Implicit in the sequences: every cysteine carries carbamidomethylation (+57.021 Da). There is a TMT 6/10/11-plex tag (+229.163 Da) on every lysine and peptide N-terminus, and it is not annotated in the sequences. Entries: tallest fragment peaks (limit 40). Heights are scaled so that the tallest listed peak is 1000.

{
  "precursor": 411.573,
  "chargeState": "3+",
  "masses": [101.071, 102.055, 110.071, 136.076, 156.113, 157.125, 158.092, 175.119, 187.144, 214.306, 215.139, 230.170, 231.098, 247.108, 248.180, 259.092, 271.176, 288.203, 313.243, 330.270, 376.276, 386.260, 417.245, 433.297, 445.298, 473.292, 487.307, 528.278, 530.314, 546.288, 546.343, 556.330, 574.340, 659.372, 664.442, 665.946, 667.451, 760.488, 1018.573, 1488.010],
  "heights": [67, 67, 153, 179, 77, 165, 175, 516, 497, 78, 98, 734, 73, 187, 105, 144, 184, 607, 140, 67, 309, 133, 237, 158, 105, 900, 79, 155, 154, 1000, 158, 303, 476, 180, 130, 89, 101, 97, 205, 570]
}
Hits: {"SGLSLEELR": "99%"}
Modified residues: only the fixed ones; Formula: C50[13C]4H94N13[15N]O18; Intensity explained: 49%; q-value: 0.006; Source protein: Kinesin-like protein KIF1B (KIF1B, O60333); Location: 1054-1062; Species: Homo sapiens
Matched peaks: 102.055: imm(E); 158.092: y1-NH3; 175.119: y1; 230.170: whole tag; 271.176: y2-NH3; 288.203: y2; 417.245: y3; 487.307: b3; 528.278: y4-H2O; 546.288: y4; 546.343: a4; 556.330: b4-H2O; 574.340: b4; 659.372: y5

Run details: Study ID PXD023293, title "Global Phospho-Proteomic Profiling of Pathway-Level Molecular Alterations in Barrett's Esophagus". Taxonomy: Homo sapiens. Proteins were proteolysed with trypsin. MS instrument: Q Exactive HF-X. Multiply charged fragments may be listed at their singly charged m/z, since the data were charge-deconvoluted.